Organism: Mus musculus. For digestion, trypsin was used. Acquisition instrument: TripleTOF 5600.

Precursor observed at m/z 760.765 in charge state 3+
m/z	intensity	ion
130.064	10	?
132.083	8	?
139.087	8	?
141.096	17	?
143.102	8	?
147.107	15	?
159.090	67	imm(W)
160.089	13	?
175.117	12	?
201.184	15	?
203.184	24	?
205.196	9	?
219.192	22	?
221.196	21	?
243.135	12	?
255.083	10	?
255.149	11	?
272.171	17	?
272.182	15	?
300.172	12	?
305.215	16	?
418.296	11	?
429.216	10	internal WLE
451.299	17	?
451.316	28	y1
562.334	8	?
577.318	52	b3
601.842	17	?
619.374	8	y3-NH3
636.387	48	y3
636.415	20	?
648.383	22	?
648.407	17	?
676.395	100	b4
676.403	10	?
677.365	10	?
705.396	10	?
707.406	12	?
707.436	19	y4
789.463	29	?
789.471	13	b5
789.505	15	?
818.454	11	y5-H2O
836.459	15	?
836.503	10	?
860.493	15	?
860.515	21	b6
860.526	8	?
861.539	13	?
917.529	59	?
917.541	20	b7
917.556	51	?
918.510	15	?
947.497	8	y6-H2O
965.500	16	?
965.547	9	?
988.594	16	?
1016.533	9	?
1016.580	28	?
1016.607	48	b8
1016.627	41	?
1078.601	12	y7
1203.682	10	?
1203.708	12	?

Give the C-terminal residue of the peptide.
K = lysine.

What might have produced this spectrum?
(itraq8)-GTNVIAGVWLEEAGQK(itraq8)
Confidence: 99%
Alternatives: none

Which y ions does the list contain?
y1, y3, y4 and y7.

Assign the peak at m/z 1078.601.
The ion at m/z 1078.601 is y7, corresponding to the last 7 residues (LEEAGQK), charge 1+.

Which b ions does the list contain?
b3, b4, b5, b6, b7 and b8.